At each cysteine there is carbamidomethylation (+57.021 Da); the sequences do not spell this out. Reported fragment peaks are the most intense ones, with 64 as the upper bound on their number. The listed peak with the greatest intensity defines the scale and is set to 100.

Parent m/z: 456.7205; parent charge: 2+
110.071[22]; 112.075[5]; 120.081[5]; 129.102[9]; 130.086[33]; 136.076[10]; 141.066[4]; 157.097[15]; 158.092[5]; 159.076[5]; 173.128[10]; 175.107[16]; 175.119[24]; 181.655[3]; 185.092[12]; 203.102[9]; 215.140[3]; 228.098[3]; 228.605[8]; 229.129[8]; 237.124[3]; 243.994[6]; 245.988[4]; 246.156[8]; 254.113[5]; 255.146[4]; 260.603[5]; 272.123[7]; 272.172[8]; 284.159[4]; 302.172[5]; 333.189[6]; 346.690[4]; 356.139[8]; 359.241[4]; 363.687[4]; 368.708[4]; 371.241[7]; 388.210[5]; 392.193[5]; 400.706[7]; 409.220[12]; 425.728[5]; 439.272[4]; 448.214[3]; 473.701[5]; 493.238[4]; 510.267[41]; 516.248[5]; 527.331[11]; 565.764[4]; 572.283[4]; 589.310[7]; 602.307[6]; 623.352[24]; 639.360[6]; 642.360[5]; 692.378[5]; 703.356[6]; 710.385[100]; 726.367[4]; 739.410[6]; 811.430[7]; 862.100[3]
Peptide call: GEHW[+31.9898]VPR, 0.75
Observed mass: 911.426 Da
Annotation: 175.119 [y1]; 272.172 [y2]; 371.241 [y3]; 589.310 [y4]; 726.367 [y5]; 363.687 [y5^2]; 158.092 [y1-NH3]; 255.146 [y2-NH3]; 572.283 [y4-NH3]; 159.076 [a2]; 110.071 [Imm-H]

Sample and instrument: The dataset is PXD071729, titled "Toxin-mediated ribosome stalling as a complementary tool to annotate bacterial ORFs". The analysed material came from Mycobacterium tuberculosis H37Rv. Proteins were proteolysed with trypsin. Instrument used: Orbitrap Eclipse.